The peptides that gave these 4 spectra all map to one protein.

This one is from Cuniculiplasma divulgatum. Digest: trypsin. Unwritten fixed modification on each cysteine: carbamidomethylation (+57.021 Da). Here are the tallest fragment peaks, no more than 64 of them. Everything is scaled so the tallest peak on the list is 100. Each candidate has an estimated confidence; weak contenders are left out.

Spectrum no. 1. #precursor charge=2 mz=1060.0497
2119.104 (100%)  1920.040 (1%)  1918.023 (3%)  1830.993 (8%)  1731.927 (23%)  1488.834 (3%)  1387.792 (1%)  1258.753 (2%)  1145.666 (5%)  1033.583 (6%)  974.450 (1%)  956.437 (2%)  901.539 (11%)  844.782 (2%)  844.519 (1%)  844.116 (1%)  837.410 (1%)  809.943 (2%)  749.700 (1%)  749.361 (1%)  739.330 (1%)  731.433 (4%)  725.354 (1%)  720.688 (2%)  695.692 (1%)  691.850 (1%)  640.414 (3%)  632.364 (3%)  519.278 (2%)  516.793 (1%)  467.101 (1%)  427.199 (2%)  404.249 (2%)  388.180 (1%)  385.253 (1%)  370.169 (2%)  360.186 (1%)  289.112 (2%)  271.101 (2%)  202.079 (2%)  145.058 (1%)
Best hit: SGGSVNETELIMGLVIDKEK (0.99)
Fragment annotation:
- 404.249: y3
- 519.278: y4
- 632.364: y5
- 731.433: y6
- 844.519: y7
- 901.539: y8
- 1145.666: y10
- 1258.753: y11
- 1387.792: y12
- 1488.834: y13
- 1731.927: y15
- 1830.993: y16
- 1918.023: y17
- 145.058: b2
- 202.079: b3
- 289.112: b4
- 388.180: b5
- 974.450: b10
- 271.101: b4-H2O
- 370.169: b5-H2O
- 956.437: b10-H2O
- 360.186: a5
- 2119.104: precursor

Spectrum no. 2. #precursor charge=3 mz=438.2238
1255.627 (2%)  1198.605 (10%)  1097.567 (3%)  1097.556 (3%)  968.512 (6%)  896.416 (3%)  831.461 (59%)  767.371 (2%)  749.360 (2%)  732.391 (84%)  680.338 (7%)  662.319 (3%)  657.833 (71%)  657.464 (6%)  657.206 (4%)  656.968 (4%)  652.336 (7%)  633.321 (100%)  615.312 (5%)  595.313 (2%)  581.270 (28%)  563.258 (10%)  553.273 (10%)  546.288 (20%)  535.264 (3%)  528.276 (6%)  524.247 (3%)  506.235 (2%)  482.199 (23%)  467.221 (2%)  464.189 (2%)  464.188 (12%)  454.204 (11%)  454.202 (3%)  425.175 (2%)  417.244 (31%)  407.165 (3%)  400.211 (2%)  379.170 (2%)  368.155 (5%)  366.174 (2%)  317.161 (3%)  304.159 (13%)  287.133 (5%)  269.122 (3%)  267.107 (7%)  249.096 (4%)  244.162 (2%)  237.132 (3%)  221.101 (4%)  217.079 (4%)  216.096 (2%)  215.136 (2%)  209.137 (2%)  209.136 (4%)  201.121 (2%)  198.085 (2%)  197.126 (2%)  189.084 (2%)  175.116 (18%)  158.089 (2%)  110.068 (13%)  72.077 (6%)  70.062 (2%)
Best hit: GGTEHVVSEIER (0.99)
Fragment annotation:
- 175.116: y1
- 304.159: y2
- 417.244: y3
- 546.288: y4
- 633.321: y5
- 317.161: y5++
- 732.391: y6
- 831.461: y7
- 968.512: y8
- 1097.556: y9
- 1198.605: y10
- 1255.627: y11
- 216.096: b3
- 482.199: b5
- 581.270: b6
- 680.338: b7
- 767.371: b8
- 896.416: b9
- 158.089: y1-NH3
- 287.133: y2-NH3
- 400.211: y3-NH3
- 528.276: y4-H2O
- 615.312: y5-H2O
- 198.085: b3-H2O
- 464.189: b5-H2O
- 563.258: b6-H2O
- 662.319: b7-H2O
- 749.360: b8-H2O
- 454.204: a5
- 553.273: a6
- 249.096: EH-H2O internal
- 267.107: EH internal
- 368.155: TEH internal
- 425.175: GTEH internal
- 467.221: TEHV internal
- 110.068: imm H

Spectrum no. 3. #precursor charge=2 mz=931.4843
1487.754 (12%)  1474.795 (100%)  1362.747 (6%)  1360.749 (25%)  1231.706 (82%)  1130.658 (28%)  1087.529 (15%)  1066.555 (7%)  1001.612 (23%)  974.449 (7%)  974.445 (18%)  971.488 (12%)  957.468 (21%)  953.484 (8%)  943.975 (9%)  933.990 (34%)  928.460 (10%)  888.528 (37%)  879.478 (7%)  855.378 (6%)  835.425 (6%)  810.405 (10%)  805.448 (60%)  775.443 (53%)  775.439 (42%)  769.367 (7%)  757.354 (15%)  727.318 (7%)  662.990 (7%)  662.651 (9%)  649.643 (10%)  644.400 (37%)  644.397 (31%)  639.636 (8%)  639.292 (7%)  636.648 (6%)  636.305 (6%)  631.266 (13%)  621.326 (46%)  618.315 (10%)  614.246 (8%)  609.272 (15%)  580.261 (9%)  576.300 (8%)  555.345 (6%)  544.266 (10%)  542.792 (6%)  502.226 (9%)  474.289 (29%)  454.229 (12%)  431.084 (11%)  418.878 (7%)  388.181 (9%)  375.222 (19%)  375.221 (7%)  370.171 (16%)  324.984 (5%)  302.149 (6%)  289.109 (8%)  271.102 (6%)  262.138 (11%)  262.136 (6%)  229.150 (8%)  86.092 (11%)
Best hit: SGGSVNETELIMGLVIDK (0.99)
Fragment annotation:
- 262.138: y2
- 375.222: y3
- 474.289: y4
- 644.397: y6
- 775.439: y7
- 888.528: y8
- 1001.612: y9
- 1130.658: y10
- 1231.706: y11
- 1360.749: y12
- 1474.795: y13
- 289.109: b4
- 388.181: b5
- 502.226: b6
- 631.266: b7
- 974.445: b10
- 1087.529: b11
- 1487.754: b15
- 271.102: b4-H2O
- 370.171: b5-H2O
- 614.246: b7-NH3

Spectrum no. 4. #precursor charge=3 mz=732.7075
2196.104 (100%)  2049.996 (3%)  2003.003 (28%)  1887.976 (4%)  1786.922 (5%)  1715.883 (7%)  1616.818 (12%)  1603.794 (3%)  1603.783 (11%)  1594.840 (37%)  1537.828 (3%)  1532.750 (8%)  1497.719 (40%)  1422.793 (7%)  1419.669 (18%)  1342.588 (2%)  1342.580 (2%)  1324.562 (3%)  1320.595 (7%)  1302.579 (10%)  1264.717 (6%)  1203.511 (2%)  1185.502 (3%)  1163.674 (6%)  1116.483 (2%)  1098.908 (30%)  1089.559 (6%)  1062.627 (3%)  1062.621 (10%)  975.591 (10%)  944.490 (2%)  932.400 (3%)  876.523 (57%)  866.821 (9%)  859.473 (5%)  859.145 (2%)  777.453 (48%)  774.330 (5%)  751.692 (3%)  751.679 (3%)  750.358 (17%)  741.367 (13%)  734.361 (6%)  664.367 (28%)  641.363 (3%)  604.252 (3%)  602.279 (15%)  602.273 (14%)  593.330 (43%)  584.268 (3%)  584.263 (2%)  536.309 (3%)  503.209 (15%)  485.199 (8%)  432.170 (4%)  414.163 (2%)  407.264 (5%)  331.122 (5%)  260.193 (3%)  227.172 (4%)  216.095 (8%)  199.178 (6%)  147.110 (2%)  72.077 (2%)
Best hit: SQDTAVGDGTTTSVVLAGEFLK (0.99)
Fragment annotation:
- 147.110: y1
- 260.193: y2
- 407.264: y3
- 536.309: y4
- 593.330: y5
- 664.367: y6
- 777.453: y7
- 876.523: y8
- 975.591: y9
- 1062.621: y10
- 1163.674: y11
- 1264.717: y12
- 1422.793: y14
- 1537.828: y15
- 1594.840: y16
- 216.095: b2
- 331.122: b3
- 432.170: b4
- 503.209: b5
- 602.279: b6
- 774.330: b8
- 932.400: b10
- 1320.595: b14
- 1419.669: b15
- 1532.750: b16
- 1603.783: b17
- 2049.996: b21
- 414.163: b4-H2O
- 485.199: b5-H2O
- 584.268: b6-H2O
- 1116.483: b12-H2O
- 1203.511: b13-H2O
- 1302.579: b14-H2O
- 2196.104: precursor

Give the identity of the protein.
Thermosome subunit alpha (CPM_1359, A0A1N5VEY8).

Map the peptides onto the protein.
SQDTAVGDGTTTSVVLAGEFLK (87-108), SGGSVNETELIMGLVIDK (203-220), SGGSVNETELIMGLVIDKEK (203-222), GGTEHVVSEIER (375-386).

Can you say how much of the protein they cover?
Residues covered: 54; residues in the protein: 546; coverage: 10%.